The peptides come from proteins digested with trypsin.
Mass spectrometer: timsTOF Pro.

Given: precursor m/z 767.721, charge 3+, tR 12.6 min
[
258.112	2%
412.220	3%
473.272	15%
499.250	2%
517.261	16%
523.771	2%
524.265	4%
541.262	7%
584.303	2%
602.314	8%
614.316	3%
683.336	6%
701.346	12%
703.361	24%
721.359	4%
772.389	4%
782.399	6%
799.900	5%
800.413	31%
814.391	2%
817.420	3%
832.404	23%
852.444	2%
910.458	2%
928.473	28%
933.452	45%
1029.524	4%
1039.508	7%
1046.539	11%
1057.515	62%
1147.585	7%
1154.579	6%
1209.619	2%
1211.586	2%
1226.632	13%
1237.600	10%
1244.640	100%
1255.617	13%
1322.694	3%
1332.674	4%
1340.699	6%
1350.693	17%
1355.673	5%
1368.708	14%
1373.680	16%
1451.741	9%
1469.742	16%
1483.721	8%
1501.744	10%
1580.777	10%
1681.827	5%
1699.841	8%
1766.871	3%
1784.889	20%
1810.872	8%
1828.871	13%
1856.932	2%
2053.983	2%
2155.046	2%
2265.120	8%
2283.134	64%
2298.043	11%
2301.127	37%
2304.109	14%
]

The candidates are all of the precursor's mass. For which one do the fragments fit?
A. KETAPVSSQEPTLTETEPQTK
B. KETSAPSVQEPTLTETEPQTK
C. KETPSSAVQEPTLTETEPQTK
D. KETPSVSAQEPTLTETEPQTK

B fits best.

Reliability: 99%
Annotation:
473.272  y4
602.314  y5
703.361  y6
832.404  y7
933.452  y8
1046.539  y9
523.771  y9^2
1147.585  y10
1244.640  y11
1373.680  y12
1501.744  y13
1784.889  y16
517.261  b5
614.316  b6
701.346  b7
800.413  b8
928.473  b9
1057.515  b10
1154.579  b11
1255.617  b12
1368.708  b13
1469.742  b14
799.900  b15^2
1699.841  b16
1828.871  b17
2053.983  b19
2155.046  b20
584.303  y5-H2O
814.391  y7-H2O
1226.632  y11-H2O
1355.673  y12-H2O
1483.721  y13-H2O
1766.871  y16-H2O
499.250  b5-H2O
683.336  b7-H2O
782.399  b8-H2O
910.458  b9-H2O
1039.508  b10-H2O
1237.600  b12-H2O
1350.693  b13-H2O
1451.741  b14-H2O
1580.777  b15-H2O
1681.827  b16-H2O
1810.872  b17-H2O
1029.524  a10
1340.699  a13
412.220  int PSVQ
541.262  int PSVQE